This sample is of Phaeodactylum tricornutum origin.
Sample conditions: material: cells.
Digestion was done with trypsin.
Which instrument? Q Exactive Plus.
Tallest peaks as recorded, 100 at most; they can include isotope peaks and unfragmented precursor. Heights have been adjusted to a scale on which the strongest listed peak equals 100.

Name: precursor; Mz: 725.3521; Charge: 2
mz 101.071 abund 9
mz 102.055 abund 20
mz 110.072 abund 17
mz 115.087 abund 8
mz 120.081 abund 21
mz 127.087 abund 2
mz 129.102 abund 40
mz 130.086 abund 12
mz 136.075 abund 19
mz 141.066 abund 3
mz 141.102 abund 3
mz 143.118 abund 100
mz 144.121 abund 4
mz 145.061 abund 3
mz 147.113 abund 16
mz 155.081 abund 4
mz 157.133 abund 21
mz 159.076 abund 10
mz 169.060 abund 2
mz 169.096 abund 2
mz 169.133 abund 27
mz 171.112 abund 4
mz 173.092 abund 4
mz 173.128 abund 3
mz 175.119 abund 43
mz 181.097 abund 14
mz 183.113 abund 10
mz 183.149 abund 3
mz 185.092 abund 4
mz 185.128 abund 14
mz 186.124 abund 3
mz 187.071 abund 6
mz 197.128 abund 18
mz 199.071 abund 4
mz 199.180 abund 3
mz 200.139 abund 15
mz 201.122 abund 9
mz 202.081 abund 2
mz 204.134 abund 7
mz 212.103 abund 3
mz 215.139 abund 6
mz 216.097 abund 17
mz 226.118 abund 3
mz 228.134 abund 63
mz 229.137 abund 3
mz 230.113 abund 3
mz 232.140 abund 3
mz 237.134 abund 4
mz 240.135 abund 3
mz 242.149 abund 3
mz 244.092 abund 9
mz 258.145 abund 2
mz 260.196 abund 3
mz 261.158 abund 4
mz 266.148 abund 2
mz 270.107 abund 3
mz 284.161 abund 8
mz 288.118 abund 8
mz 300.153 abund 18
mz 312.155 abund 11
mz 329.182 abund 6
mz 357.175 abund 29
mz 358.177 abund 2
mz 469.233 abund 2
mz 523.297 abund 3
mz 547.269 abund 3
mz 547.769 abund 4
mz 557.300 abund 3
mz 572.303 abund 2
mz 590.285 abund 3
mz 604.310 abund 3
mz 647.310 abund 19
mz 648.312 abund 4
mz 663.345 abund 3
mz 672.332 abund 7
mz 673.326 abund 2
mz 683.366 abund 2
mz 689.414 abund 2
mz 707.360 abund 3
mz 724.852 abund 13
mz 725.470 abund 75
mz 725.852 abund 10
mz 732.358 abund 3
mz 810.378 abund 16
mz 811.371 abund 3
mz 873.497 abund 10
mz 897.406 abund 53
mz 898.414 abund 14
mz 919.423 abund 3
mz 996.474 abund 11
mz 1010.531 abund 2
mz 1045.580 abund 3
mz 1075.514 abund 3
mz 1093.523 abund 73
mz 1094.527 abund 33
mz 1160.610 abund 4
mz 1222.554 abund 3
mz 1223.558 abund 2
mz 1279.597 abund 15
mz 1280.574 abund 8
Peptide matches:
  [Carbamidomethyl]-LGEPVSYGSNVDR 0.85
  something unlisted 0.15
Chemical formula: C61H96N18O23 | Theoretical neutral mass: 1448.6896 Da | Mass error: +0.1 ppm | Taxon: Phaeodactylum tricornutum | Neutral mass: 1448.690 Da
Explained peaks: [(175.12, "y_1"), (590.29, "y_5"), (647.31, "y_6"), (810.38, "y_7"), (897.41, "y_8"), (996.47, "y_9"), (1093.52, "y_10"), (547.27, "y_10++"), (1222.55, "y_11"), (1279.60, "y_12"), (171.11, "b_1"), (228.13, "b_2"), (357.18, "b_3"), (1075.51, "y_10-H2O"), (143.12, "a_1"), (200.14, "a_2"), (329.18, "a_3"), (145.06, "GS internal"), (159.08, "GE-CO internal"), (169.06, "GE-H2O internal"), (169.13, "PV-CO internal"), (187.07, "GE internal"), (197.13, "PV internal"), (202.08, "SN internal"), (266.15, "PVS-H2O internal"), (284.16, "PVS internal"), (102.06, "immonium E"), (136.08, "immonium Y"), (144.12, "a_1 iso1"), (229.14, "b_2 iso1"), (358.18, "b_3 iso1"), (547.77, "y_10++ iso1"), (648.31, "y_6 iso1"), (898.41, "y_8 iso1"), (1094.53, "y_10 iso1"), (1223.56, "y_11 iso1")]